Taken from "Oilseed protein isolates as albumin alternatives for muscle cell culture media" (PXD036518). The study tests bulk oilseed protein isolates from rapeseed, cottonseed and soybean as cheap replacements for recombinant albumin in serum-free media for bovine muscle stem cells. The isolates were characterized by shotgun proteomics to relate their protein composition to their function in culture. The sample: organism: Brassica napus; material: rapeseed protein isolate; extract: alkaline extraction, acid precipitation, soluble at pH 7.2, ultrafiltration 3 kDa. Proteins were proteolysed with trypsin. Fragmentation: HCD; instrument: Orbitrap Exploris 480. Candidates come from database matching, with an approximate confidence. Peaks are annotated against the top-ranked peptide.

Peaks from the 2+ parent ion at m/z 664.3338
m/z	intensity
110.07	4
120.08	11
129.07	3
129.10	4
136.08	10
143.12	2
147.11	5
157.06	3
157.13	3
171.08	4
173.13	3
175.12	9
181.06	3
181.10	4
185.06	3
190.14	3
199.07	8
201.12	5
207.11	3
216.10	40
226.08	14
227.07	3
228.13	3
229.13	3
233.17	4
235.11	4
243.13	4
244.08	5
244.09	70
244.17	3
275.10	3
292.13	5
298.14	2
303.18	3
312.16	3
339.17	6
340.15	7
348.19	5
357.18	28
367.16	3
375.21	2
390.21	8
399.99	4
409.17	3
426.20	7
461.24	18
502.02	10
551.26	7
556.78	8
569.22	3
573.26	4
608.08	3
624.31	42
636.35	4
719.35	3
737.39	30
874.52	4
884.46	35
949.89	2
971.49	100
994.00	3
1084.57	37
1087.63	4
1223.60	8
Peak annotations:
175.12 y_1
303.18 y_3
390.21 y_4
461.24 y_5
624.31 y_6
737.39 y_7
884.46 y_8
971.49 y_9
1084.57 y_10
244.09 b_2
357.18 b_3
229.13 y_2-NH3
226.08 b_2-H2O
227.07 b_2-NH3
339.17 b_3-H2O
340.15 b_3-NH3
426.20 b_4-H2O
573.26 b_5-H2O
216.10 a_2
129.07 internal-GA
173.13 internal-IS-CO
201.12 internal-IS
207.11 internal-SF-CO
235.11 internal-SF
243.13 internal-EI
348.19 internal-ISF
120.08 imm(F)
136.08 imm(Y)
Candidates, best first:
  NEISFLYASGAR [0.99]
Modified residues: none | Elemental formula: C59H90N16O19 | Theoretical neutral mass: 1326.6568 Da | Explained intensity: 78% | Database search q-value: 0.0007 | Precursor neutral mass: 1326.653 Da